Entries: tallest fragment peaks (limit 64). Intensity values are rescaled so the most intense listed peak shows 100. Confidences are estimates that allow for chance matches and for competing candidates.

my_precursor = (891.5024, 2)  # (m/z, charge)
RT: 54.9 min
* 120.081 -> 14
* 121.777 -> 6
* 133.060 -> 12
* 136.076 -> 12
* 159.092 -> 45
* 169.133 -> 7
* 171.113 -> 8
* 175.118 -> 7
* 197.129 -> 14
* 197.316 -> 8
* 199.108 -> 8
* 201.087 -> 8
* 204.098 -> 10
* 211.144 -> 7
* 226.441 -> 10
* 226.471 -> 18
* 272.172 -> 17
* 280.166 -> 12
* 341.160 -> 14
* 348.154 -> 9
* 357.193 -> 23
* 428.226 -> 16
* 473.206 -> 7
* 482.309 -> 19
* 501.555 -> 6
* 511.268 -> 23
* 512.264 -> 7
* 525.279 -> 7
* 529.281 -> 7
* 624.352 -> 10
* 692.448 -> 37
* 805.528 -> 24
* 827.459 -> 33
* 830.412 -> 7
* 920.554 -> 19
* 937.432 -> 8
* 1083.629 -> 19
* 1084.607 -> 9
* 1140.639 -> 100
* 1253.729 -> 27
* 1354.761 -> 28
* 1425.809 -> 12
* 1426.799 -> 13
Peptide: AVWATIGYDLPLPLPR
Assignment confidence: near certain
Mods: none
Molecular formula: C86H132N20O21
Calculated mass: 1780.9876 Da
Error: +1.5 ppm
Share of listed intensity explained: 65%
Cleavages seen: 12 of 15
Neutral mass: 1780.990 Da
Stretches of unproven order: A1-V2, P11-L12, P13-L14
Interpreted peaks:
* 120.081 -> 14 <unknown>
* 121.777 -> 6 <unknown>
* 133.060 -> 12 <unknown>
* 136.076 -> 12 <Imm-Y>
* 159.092 -> 45 <Imm-W>
* 169.133 -> 7 <unknown>
* 171.113 -> 8 <b2>
* 175.118 -> 7 <y1>
* 197.129 -> 14 <unknown>
* 197.316 -> 8 <unknown>
* 199.108 -> 8 <unknown>
* 201.087 -> 8 <unknown>
* 204.098 -> 10 <unknown>
* 211.144 -> 7 <internal LP>
* 226.441 -> 10 <unknown>
* 226.471 -> 18 <unknown>
* 272.172 -> 17 <y2>
* 280.166 -> 12 <unknown>
* 341.160 -> 14 <unknown>
* 348.154 -> 9 <unknown>
* 357.193 -> 23 <b3>
* 428.226 -> 16 <b4>
* 473.206 -> 7 <unknown>
* 482.309 -> 19 <y4>
* 501.555 -> 6 <unknown>
* 511.268 -> 23 <b5-H2O>
* 512.264 -> 7 <unknown>
* 525.279 -> 7 <unknown>
* 529.281 -> 7 <b5>
* 624.352 -> 10 <b6-H2O>
* 692.448 -> 37 <y6>
* 805.528 -> 24 <y7>
* 827.459 -> 33 <unknown>
* 830.412 -> 7 <unknown>
* 920.554 -> 19 <y8>
* 937.432 -> 8 <unknown>
* 1083.629 -> 19 <y9>
* 1084.607 -> 9 <unknown>
* 1140.639 -> 100 <y10>
* 1253.729 -> 27 <y11>
* 1354.761 -> 28 <y12>
* 1425.809 -> 12 <y13>
* 1426.799 -> 13 <unknown>

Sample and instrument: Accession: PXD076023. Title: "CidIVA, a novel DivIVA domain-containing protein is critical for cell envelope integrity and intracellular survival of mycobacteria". The sample: organism: Mycobacterium smegmatis; material: cell lysate immunoprecipitate; treatment: anti-FLAG pull-down; time: 12 h growth. Protein digestion was performed with trypsin. Fragment spectra were generated by HCD and measured on orbitrap.